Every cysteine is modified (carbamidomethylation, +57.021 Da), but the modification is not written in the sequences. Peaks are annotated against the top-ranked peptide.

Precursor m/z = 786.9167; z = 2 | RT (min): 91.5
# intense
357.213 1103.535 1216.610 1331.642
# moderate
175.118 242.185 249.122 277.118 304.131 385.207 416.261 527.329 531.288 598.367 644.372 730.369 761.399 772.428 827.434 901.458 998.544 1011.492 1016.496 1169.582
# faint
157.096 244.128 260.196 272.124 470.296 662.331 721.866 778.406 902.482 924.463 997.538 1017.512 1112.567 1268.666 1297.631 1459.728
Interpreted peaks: 1331.642 -> y11, 1103.535 -> y9, 1216.610 -> y10, 357.213 -> b3, 730.369 -> y12^2+, 416.261 -> y3, 901.458 -> y7, 1016.496 -> y8, 242.185 -> b2, 644.372 -> y5, 531.288 -> y4, 175.118 -> y1, 772.428 -> y6, 470.296 -> b4, 721.866 -> y12-NH3^2+, 1459.728 -> y12, 778.406 -> prec-NH3^2+, 244.128 -> internal KD
Ranking: {"IKDLSDEQIDQLR": "99%"}
Calculated monoisotopic mass: 1571.8155 Da | Error: +2.1 ppm | Matched intensity: 66% | Bond coverage: 11 of 12 | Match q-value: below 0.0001 | Organism: Pseudomonas aeruginosa | Precursor neutral mass: 1571.819 Da
Probably mixed in: FEGTQSYVATDDLK/2 at m/z 787.37, with 260.196 -> y2, 277.118 -> b2, 662.331 -> y6, 761.399 -> y7, 924.463 -> y8, 1011.492 -> y9

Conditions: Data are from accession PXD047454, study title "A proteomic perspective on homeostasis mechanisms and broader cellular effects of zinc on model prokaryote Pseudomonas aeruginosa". Sample source (organism): Pseudomonas aeruginosa PAO1. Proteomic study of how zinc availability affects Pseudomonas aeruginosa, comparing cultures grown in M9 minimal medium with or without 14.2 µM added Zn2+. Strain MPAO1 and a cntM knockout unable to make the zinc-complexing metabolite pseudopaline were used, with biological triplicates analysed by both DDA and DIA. Experimental condition: material: cells; medium: M9 minimal medium; time: 16 h (mid-log phase). Proteins were subjected to digestion with trypsin. Instrument: Q Exactive.